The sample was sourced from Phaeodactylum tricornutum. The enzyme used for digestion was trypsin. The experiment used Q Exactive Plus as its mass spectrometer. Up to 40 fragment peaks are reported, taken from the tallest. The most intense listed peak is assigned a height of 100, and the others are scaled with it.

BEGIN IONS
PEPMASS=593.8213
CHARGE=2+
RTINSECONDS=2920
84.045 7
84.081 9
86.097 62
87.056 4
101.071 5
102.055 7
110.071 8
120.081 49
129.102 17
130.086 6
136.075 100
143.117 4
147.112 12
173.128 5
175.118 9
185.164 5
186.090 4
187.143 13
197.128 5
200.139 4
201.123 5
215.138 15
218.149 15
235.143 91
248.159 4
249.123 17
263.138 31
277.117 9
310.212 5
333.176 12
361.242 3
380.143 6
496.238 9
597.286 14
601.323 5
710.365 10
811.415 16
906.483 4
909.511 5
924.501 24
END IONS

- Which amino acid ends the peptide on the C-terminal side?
  Lysine, i.e. K.

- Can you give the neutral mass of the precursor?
  1185.628 Da, which is the difference m/z − 1.00728 multiplied by 2.

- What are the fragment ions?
  84.081 -> imm. K-17 | 86.097 -> imm. L/I | 129.102 -> y1-18 | 130.086 -> y1-17 | 136.075 -> imm. Y | 147.112 -> y1 | 187.143 -> internal LT-28 | 197.128 -> internal LT-18 | 200.139 -> y2-18 | 201.123 -> y2-17 | 215.138 -> internal LT | 218.149 -> y2 | 235.143 -> a2 | 263.138 -> b2 | 333.176 -> y3 | 380.143 -> internal TYD | 496.238 -> y4 | 597.286 -> y5 | 710.365 -> y6 | 811.415 -> y7 | 906.483 -> y8-18 | 924.501 -> y8

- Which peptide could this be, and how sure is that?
  YVLTLTYDAK, probability 99%